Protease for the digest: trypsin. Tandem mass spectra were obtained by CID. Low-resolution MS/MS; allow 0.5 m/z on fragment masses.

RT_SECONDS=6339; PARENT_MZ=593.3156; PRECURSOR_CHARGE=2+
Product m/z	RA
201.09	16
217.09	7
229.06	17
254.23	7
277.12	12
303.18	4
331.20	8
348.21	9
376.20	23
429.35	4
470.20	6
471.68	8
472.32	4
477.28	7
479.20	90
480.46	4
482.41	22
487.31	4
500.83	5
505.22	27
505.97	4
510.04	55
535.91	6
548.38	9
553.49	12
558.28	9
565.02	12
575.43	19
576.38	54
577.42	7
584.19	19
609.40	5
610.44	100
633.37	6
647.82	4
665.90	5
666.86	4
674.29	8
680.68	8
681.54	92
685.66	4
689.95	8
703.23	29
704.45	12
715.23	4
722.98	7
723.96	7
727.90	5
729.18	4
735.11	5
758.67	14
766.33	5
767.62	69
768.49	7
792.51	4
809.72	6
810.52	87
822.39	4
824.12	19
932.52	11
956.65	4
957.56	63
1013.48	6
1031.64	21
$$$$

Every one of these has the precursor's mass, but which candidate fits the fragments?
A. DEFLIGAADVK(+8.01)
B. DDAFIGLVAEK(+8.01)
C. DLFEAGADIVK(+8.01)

Option C: DLFEAGADIVK(+8.01).

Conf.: 99%
Fragment ions:
ion	m/z
y2 +VK(+8.01)	254.23
y4 +DI	482.41
y5 +A	553.49
y6 +G	610.44
y7 +A	681.54
y8 +E	810.52
y9 +F	957.56
y9^2	479.20
y10^2 +L	535.91
b2 +DL	229.06
b3 +F	376.20
b4 +E	505.22
b5 +A	576.38
b6 +G	633.37
b7 +A	704.45
b9 +DI	932.52
b10 +V	1031.64
y8-H2O	792.51
b4-H2O	487.31
b5-H2O	558.28
b10-H2O	1013.48
a2	201.09
a3	348.21
a4	477.28
a5	548.38
prec-H2O^2	584.19
b5 isotope	577.42